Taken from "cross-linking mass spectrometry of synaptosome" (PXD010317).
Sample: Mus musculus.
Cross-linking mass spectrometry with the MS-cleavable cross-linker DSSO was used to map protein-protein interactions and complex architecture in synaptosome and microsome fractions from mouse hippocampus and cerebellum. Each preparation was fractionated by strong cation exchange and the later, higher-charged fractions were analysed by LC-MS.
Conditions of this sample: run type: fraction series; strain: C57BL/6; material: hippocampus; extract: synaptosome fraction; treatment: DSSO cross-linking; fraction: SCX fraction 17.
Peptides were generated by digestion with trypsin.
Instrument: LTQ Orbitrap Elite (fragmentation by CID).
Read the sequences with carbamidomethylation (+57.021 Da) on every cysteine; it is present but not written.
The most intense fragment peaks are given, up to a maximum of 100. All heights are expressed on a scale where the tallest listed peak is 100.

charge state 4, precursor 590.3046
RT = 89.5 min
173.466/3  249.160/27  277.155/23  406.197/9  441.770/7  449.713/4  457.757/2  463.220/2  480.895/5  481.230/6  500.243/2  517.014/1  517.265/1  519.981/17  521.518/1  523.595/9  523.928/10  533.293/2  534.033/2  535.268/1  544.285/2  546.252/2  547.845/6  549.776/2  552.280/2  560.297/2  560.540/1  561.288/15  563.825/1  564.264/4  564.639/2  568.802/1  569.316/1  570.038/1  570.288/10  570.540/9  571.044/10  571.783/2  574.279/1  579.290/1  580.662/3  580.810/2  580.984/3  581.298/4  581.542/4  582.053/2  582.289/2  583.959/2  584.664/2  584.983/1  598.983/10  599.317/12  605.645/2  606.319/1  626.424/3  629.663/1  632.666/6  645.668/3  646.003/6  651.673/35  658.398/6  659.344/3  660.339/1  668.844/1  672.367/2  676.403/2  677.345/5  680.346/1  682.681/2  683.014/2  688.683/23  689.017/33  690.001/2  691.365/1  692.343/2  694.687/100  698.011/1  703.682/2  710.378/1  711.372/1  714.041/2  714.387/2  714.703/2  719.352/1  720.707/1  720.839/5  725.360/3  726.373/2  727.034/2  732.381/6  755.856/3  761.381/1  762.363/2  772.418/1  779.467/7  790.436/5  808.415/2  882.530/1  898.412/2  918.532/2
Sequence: YLEGTLLKPNMVTPGHACTQK
Reliability: 99%
Modifications: only the fixed ones | Elemental formula: C103H168N28O31S2 | Error: +0.9 ppm | Explained intensity: 56% | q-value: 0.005 | Precursor neutral mass: 2357.189 Da | Peptide ends: one end was not made by the enzyme
Peak labels: 898.412 y8+, 449.713 y8++, 500.243 y9++, 549.776 y10++, 720.839 y13++, 480.895 y13+++, 523.595 y14+++, 561.288 y15+++, 598.983 y16+++, 632.666 y17+++, 651.673 y18+++, 694.687 y19+++, 732.381 y20+++, 277.155 b2+, 406.197 b3+, 463.220 b4+, 564.264 b5+, 677.345 b6+, 790.436 b7+, 918.532 b8+, 546.252 b5-H2O+, 659.344 b6-H2O+, 772.418 b7-H2O+, 249.160 a2+, 481.230 y13+++ isotope, 523.928 y14+++ isotope, 599.317 y16+++ isotope